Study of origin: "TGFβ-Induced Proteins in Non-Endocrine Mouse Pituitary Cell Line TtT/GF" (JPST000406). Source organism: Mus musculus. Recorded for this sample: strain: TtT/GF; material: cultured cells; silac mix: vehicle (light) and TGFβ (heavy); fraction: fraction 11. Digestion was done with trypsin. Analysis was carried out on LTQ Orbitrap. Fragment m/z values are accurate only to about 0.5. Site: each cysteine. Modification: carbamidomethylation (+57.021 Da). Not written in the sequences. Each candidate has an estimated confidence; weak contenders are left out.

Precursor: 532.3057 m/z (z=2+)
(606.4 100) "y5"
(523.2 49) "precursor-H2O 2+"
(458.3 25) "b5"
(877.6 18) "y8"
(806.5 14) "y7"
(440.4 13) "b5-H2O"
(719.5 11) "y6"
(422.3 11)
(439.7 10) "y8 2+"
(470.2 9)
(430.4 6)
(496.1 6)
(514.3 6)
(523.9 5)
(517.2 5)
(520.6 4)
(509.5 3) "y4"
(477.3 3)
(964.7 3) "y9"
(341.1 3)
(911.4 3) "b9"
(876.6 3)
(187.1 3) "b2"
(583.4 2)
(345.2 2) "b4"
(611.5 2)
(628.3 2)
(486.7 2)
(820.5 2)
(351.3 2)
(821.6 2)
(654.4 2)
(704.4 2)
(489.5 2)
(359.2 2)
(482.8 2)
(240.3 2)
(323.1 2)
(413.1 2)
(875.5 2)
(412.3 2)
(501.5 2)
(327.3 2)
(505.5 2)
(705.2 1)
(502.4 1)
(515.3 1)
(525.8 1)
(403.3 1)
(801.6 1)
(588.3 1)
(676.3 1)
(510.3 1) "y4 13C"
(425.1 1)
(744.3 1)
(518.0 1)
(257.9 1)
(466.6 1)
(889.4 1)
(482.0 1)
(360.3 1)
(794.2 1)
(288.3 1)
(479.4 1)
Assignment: VSASIPEVQK(+6) (0.99)
Molecular formula: C40[13C]6H80N12O16 | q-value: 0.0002 | Organism: Mus musculus